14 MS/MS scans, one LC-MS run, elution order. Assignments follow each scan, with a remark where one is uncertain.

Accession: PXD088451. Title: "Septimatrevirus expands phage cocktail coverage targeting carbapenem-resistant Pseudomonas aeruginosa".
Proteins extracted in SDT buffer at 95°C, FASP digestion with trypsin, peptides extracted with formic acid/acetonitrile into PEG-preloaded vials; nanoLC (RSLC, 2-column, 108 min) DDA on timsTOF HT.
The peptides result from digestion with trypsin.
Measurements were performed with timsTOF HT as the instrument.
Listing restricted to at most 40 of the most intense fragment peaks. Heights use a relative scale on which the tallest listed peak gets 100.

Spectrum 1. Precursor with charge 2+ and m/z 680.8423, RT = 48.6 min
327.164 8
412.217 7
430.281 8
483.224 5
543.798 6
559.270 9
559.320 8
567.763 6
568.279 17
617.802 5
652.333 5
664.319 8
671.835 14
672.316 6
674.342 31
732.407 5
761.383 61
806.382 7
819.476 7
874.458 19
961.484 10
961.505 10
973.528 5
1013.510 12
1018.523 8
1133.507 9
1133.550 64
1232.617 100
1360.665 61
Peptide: GAVDGSLSDEAALR
Confidence in the match: 0.99
Mods: none | Precursor mass error: +5.2 ppm | Peptide ends: one end was not made by the enzyme
What each peak is:
* 430.281 = y4
* 559.320 = y5
* 652.333 = y13 2+
* 671.835 = prec-H2O 2+
* 674.342 = y6
* 761.383 = y7
* 874.458 = y8
* 961.505 = y9
* 1018.523 = y10
* 1133.550 = y11
* 1232.617 = y12

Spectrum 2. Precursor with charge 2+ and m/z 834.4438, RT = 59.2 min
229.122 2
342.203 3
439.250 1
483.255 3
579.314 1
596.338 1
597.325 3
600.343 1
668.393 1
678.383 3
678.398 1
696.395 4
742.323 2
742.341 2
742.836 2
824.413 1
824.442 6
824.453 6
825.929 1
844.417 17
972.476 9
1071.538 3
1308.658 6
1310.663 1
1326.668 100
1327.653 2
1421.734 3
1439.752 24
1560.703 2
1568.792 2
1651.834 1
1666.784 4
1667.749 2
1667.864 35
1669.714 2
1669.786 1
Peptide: VELPGTVQPSQLDER
Confidence in the match: 0.90
Mods: none | Precursor mass error: +12.2 ppm | Peptide ends: one end was not made by the enzyme
What each peak is:
* 229.122 = b2
* 342.203 = b3
* 483.255 = int. PGTVQ
* 579.314 = b6-H2O
* 597.325 = b6
* 678.383 = b7-H2O
* 696.395 = b7
* 824.453 = b8
* 825.929 = prec-NH3 2+
* 844.417 = y7
* 972.476 = y8
* 1071.538 = y9
* 1308.658 = y12-H2O
* 1326.668 = y12
* 1421.734 = y13-H2O
* 1439.752 = y13
* 1568.792 = y14
* 1667.864 = prec

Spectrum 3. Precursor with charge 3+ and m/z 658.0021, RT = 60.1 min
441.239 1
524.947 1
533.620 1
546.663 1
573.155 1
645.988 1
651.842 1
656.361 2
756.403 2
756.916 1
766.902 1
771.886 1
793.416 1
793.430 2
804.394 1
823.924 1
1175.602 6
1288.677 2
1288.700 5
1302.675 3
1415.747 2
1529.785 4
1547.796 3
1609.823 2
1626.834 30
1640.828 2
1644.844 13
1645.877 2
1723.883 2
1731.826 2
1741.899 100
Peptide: ETPPMQLPEGVHSKPLDP
Confidence in the match: 0.90
Mods: none | Precursor mass error: +3.7 ppm | Peptide ends: one end was not made by the enzyme
What each peak is:
* 441.239 = y4
* 656.361 = y6
* 793.416 = y7
* 1175.602 = y11
* 1288.700 = y12
* 1529.785 = y14-H2O
* 1547.796 = y14
* 1626.834 = y15-H2O
* 1644.844 = y15
* 1723.883 = b16-H2O
* 1741.899 = b16

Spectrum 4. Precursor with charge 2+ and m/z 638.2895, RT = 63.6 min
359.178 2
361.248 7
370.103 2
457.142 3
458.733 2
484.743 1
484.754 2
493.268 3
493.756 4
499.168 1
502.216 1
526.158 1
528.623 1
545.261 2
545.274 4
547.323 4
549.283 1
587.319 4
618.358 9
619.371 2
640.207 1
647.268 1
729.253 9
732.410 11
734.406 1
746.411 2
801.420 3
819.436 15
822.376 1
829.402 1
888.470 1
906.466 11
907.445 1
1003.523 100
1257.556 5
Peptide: C(pyrocam)EPSSNAWTLK
Confidence in the match: 0.75
What each peak is:
* 361.248 = y3
* 370.103 = b3
* 457.142 = b4
* 493.268 = y9-H2O 2+
* 493.756 = y9-NH3 2+
* 526.158 = b5-H2O
* 547.323 = y4
* 618.358 = y5
* 640.207 = b6-H2O
* 729.253 = b7
* 732.410 = y6
* 801.420 = y7-H2O
* 819.436 = y7
* 888.470 = y8-H2O
* 906.466 = y8
* 1003.523 = y9

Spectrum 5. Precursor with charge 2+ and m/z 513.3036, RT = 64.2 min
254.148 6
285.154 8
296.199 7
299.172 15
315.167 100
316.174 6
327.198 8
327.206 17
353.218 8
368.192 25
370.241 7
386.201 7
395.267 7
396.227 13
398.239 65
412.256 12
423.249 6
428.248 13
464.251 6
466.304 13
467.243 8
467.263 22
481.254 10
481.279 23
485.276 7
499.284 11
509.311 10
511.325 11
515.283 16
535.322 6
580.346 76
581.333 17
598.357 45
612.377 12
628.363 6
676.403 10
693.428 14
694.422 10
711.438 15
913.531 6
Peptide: IVNAISLPAQ
Confidence in the match: 0.99
Mods: none | Precursor mass error: +0.9 ppm | Peptide ends: one end was not made by the enzyme
What each peak is:
* 285.154 = int. VNA
* 299.172 = int. NAI
* 315.167 = y3
* 327.206 = b3
* 386.201 = int. NAIS
* 398.239 = b4
* 428.248 = y4
* 511.325 = b5
* 515.283 = y5
* 580.346 = b6-H2O
* 581.333 = b6-NH3
* 598.357 = b6
* 628.363 = y6
* 693.428 = b7-H2O
* 694.422 = b7-NH3
* 711.438 = b7

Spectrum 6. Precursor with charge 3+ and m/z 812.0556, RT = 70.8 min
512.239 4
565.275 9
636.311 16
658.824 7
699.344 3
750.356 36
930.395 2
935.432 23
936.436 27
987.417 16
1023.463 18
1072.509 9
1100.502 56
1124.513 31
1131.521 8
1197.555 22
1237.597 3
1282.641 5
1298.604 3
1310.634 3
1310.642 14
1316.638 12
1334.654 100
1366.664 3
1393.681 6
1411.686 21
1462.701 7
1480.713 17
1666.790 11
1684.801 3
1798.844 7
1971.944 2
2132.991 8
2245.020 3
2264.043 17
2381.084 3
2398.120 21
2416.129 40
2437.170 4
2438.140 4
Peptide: unidentified

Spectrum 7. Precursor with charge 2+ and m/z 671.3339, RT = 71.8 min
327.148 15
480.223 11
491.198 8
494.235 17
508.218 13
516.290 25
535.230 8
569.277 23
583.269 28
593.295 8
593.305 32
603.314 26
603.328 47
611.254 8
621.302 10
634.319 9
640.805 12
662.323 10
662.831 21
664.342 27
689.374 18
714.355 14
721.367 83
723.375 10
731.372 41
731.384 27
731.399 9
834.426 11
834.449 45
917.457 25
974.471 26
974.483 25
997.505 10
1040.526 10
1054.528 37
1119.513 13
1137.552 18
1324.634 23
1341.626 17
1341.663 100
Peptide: WTGYLGAVW(diox)TR
Confidence in the match: 0.85
Mods: dioxidation on W9 | Precursor mass error: +1.4 ppm
What each peak is:
* 327.148 = b3-H2O
* 480.223 = a4
* 494.235 = y3
* 508.218 = b4
* 593.305 = y4
* 621.302 = b5
* 662.323 = prec-H2O 2+
* 664.342 = y5
* 721.367 = y6
* 834.449 = y7
* 997.505 = y8
* 1054.528 = y9
* 1137.552 = y10-H2O
* 1341.663 = prec

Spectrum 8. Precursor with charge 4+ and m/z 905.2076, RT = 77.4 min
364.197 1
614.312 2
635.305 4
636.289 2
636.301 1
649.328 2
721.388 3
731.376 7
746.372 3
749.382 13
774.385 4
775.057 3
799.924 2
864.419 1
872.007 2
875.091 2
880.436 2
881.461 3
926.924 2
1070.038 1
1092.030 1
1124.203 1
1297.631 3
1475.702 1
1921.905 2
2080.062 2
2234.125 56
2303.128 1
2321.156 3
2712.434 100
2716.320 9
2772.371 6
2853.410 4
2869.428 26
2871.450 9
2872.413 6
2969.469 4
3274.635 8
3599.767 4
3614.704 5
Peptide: IYSGTQVPPPADASPGGNFYGGGNAEILNLDEIRK
Confidence in the match: 0.60
What each peak is:
* 721.388 = a7
* 731.376 = b7-H2O
* 749.382 = b7
* 774.385 = y22 3+
* 799.924 = y15 2+
* 881.461 = y16 2+
* 1297.631 = b13
* 2080.062 = y19
* 2234.125 = y21
* 2303.128 = y22-H2O
* 2321.156 = y22
* 2772.371 = y27
* 2869.428 = y28

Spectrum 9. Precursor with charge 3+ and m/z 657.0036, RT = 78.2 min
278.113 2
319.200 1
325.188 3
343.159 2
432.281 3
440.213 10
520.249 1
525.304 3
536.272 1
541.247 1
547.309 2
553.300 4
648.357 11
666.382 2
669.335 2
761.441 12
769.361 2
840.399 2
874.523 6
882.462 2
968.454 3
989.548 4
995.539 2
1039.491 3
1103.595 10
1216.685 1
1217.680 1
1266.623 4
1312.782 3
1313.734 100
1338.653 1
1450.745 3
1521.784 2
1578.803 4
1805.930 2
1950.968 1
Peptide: YGGLGALAGAVAGAAIDHNN(deam)R
Confidence in the match: 0.50
Next best: YGGLGALAGAVAGAAIDHN(deam)NR - 0.45
What each peak is (top candidate):
* 278.113 = b3
* 520.249 = y10 2+
* 541.247 = y4
* 669.335 = y14 2+
* 769.361 = y6
* 840.399 = y7
* 968.454 = y9
* 1039.491 = y10
* 1266.623 = y13
* 1313.734 = b16
* 1450.745 = y15
* 1521.784 = y16
* 1578.803 = y17
* 1805.930 = y20

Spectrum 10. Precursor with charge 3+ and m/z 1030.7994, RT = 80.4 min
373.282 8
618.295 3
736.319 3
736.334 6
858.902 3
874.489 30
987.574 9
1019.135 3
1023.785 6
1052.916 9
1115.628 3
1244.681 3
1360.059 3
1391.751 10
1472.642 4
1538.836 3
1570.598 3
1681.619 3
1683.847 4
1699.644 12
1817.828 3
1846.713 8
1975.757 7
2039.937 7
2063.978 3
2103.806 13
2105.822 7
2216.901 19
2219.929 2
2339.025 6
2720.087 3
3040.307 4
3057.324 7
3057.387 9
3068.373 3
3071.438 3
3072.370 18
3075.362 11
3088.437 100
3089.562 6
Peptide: DQSDYDKYNDYYEFEQLN(deam)GDTILIK
Confidence in the match: 0.80
What each peak is:
* 373.282 = y3
* 874.489 = y8
* 987.574 = y9
* 1115.628 = y10
* 1244.681 = y11
* 1391.751 = y12
* 1472.642 = b24 2+
* 1570.598 = b12
* 1681.619 = b13-H2O
* 1683.847 = y14
* 1699.644 = b13
* 1846.713 = b14
* 1975.757 = b15
* 2103.806 = b16
* 2216.901 = b17

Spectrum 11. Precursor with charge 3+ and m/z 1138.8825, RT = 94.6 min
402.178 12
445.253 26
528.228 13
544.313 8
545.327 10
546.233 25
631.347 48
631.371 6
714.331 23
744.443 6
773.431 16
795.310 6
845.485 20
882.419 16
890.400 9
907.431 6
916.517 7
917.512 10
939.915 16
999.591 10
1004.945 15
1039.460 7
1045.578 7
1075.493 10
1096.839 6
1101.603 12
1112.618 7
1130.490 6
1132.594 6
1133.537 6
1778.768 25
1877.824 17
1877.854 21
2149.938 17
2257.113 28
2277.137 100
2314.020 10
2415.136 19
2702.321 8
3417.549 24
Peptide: C(cam)VAAGSPAPAPGDFTSEYVMSAFGQATISVGNVR
Confidence in the match: 0.90
Mods: carbamidomethylation on C1 | Precursor mass error: +6.9 ppm | Peptide ends: one end was not made by the enzyme
What each peak is:
* 402.178 = b4
* 445.253 = y4
* 528.228 = b6-H2O
* 544.313 = y5
* 546.233 = b6
* 631.347 = y6
* 714.331 = b8
* 744.443 = y7
* 845.485 = y8
* 882.419 = b10
* 916.517 = y9
* 1101.603 = y11
* 1778.768 = b18
* 1877.824 = b19
* 2314.020 = b23

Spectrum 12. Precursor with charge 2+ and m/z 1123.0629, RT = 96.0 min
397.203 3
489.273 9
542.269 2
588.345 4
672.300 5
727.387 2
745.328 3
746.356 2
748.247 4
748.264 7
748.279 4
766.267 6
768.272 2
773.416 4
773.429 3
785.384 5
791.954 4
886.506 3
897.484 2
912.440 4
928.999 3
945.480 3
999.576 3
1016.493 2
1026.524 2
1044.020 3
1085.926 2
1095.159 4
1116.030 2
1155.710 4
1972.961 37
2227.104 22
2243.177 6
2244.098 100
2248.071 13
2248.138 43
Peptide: GTLPLGGMFAGDTLQIMGSYSK as its M+1 isotope
Confidence in the match: 0.90
Mods: none
What each peak is:
* 397.203 = y3
* 672.300 = y6
* 727.387 = b8
* 785.384 = y7
* 945.480 = b10
* 1026.524 = y9
* 1972.961 = y19
* 2244.098 = prec

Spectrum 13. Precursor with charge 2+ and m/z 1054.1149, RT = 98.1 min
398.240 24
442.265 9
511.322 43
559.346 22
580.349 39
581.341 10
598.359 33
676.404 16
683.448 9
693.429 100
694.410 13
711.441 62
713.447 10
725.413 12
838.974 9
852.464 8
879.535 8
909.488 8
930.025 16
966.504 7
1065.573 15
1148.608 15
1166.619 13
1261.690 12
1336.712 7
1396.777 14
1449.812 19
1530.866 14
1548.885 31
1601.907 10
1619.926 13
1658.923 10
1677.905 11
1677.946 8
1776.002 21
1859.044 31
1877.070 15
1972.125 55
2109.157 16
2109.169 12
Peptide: IVNAISLPAQSAGNLVAGVTIV
Confidence in the match: 0.99
Mods: none | Precursor mass error: +4.9 ppm | Peptide ends: one end was not made by the enzyme
What each peak is:
* 398.240 = b4
* 511.322 = b5
* 559.346 = y6
* 580.349 = b6-H2O
* 598.359 = b6
* 683.448 = a7
* 693.429 = b7-H2O
* 694.410 = b7-NH3
* 711.441 = b7
* 879.535 = b9
* 1336.712 = b14
* 1396.777 = y15
* 1449.812 = b15
* 1530.866 = b16-H2O
* 1548.885 = b16
* 1601.907 = b17-H2O
* 1619.926 = b17
* 1658.923 = b18-H2O
* 1776.002 = b19
* 1859.044 = b20-H2O
* 1877.070 = b20
* 1972.125 = b21-H2O

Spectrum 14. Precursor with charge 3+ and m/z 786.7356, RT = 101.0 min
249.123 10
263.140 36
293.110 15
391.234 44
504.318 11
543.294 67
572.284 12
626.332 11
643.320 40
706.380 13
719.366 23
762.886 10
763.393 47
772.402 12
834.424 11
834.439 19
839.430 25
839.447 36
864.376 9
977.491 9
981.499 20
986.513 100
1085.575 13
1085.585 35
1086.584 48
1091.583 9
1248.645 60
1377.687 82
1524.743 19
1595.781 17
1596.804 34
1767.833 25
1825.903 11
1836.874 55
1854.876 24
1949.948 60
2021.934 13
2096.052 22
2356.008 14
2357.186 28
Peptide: HSLSFAPVFVYEFAGDSIKPF
Confidence in the match: 0.99
Mods: none | Precursor mass error: +5.0 ppm | Peptide ends: one end was not made by the enzyme
What each peak is:
* 263.140 = y2
* 391.234 = y3
* 504.318 = y4
* 543.294 = b10 2+
* 572.284 = b5
* 643.320 = b6
* 706.380 = y6
* 762.886 = b13 2+
* 763.393 = y7
* 834.439 = y8
* 839.447 = b8
* 981.499 = y9
* 986.513 = b9
* 1085.575 = b10
* 1248.645 = b11
* 1377.687 = b12
* 1524.743 = b13
* 1595.781 = b14
* 1767.833 = b16
* 1836.874 = b17-H2O
* 1854.876 = b17
* 1949.948 = b18-H2O
* 2096.052 = b19